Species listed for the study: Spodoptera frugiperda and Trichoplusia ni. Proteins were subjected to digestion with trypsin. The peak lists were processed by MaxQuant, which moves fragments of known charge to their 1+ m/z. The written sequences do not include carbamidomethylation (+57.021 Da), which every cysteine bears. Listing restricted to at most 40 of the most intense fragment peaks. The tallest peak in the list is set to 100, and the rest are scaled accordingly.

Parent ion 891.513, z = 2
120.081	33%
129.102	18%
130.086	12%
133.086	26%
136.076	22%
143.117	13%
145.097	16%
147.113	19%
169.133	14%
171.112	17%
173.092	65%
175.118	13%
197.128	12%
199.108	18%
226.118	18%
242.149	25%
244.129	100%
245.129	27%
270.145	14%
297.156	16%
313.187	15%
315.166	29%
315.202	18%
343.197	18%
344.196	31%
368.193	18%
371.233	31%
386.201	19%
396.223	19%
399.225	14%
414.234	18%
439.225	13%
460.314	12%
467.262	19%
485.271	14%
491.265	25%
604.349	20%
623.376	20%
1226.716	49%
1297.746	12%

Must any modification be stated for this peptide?
No, none to report.

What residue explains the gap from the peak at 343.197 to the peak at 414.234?
Here the gap is 71.037, a match for alanine (A) with its residue mass of 71.037.

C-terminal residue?
Lysine, i.e. K.

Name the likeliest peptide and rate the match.
TAAVAAAPFVFIYSLIK [0.99]

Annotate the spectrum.
immonium F	120.08
y1-H2O	129.10
y1-NH3	130.09
immonium Y	136.08
internal AV-CO	143.12
a2	145.10
y1	147.11
internal AV	171.11
b2	173.09
b3-H2O	226.12
internal AAV	242.15
b3	244.13
internal PF	245.13
internal AAVA	313.19
a4	315.20
b4	343.20
internal PFV	344.20
b5-H2O	396.22
b5	414.23
y4	460.31
b6-H2O	467.26
b6	485.27
internal PFVF	491.27
internal PFVFI	604.35
y5	623.38
y10	1226.72
y11	1297.75

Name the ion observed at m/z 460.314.
The ion observed at m/z 460.314 is y4. It represents the last 4 residues (SLIK), charge 1+.